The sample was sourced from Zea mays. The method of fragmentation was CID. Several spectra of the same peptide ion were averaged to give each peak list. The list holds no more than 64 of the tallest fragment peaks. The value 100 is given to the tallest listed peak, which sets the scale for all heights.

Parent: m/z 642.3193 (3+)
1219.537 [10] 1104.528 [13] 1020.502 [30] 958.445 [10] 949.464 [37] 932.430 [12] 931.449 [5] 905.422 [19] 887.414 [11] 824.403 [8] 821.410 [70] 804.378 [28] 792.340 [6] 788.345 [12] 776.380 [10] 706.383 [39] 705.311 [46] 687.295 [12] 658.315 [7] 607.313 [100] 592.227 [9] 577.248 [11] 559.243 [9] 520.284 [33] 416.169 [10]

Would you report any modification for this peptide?
No modification to report.

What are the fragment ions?
416.17 [int. TAQD], 520.28 [y4], 559.24 [b6-H2O], 577.25 [b6], 607.31 [y5], 687.30 [b7-H2O], 705.31 [b7], 706.38 [y6], 776.38 [a8], 804.38 [b8], 821.41 [y7], 887.41 [b9-H2O], 905.42 [b9], 931.45 [y8-H2O], 932.43 [y8-NH3], 949.46 [y8], 958.45 [b10-H2O], 1020.50 [y9], 1104.53 [b11], 1219.54 [b12]

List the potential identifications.
IGDGSFQVTAQDVSTMLR (confident, 99%)